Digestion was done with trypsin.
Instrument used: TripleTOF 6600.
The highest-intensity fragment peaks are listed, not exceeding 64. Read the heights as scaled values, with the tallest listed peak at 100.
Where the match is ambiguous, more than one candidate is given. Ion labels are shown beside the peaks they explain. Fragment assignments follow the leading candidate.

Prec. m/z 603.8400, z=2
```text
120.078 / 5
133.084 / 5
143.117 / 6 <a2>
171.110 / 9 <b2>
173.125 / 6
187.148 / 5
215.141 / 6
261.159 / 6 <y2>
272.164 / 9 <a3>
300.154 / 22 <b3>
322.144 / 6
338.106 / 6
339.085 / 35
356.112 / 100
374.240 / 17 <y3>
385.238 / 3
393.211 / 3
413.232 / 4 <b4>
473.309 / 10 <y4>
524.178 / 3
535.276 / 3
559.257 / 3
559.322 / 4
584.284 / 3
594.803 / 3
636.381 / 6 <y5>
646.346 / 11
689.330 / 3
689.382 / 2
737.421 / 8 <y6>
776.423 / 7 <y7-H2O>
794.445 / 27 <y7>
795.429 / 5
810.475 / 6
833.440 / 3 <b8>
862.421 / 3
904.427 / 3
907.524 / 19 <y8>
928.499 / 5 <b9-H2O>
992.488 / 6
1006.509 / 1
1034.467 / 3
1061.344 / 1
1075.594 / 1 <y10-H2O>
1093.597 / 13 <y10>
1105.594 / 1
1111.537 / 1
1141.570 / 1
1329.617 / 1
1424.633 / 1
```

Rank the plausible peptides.
LGELGTYVLNK
Posterior probability: 0.99

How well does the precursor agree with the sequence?
The error is -0.1 ppm, given a calculated m/z of 603.8401.

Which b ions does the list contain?
b2, b3, b4 and b8.

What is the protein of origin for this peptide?
Frataxin, mitochondrial isoform X1 (LOC101504575, A0A3Q7XMN1), residues 120 to 130.

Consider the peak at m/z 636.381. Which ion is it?
mz=636.381; ion=y5; description=the last 5 residues (YVLNK), charge 1+